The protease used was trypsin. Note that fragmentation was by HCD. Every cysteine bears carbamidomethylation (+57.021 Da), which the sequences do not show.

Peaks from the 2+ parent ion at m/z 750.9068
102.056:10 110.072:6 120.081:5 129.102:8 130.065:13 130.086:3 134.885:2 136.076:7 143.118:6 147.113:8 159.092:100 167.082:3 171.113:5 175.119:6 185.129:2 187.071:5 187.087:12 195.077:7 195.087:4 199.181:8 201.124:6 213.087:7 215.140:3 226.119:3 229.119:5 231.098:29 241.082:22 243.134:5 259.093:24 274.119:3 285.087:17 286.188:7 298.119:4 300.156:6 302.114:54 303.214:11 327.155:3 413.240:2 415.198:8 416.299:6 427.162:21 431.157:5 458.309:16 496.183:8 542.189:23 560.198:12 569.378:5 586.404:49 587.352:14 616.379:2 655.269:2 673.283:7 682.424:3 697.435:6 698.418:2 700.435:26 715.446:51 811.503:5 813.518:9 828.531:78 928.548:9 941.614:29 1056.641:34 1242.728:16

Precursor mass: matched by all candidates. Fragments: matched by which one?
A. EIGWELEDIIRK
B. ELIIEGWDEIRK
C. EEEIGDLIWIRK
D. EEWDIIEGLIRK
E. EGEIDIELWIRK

EEWDIIEGLIRK, option D. Matches among the b and y ions: 5 for A, 4 for B, 6 for C, 12 for D and 4 for E.

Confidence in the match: 0.99
Identified fragments: 102.056 is a1, 129.102 is y1-H2O, 130.086 is y1-NH3, 143.118 is internal GL-CO, 147.113 is y1, 159.092 is immonium W, 171.113 is internal GL, 187.071 is internal EG, 201.124 is internal DI-CO, 215.140 is internal IE-CO, 229.119 is internal DI, 231.098 is a2, 241.082 is b2-H2O, 243.134 is internal IE, 259.093 is b2, 274.119 is internal WD-CO, 286.188 is y2-NH3, 300.156 is internal IEG, 302.114 is internal WD, 303.214 is y2, 413.240 is internal IIEG, 415.198 is internal WDI, 416.299 is y3, 427.162 is b3-H2O, 431.157 is internal EWD, 542.189 is b4-H2O, 560.198 is b4, 569.378 is y5-NH3, 586.404 is y5, 655.269 is b5-H2O, 673.283 is b5, 697.435 is y6-H2O, 698.418 is y6-NH3, 715.446 is y6, 811.503 is y7-NH3, 828.531 is y7, 941.614 is y8, 1056.641 is y9, 1242.728 is y10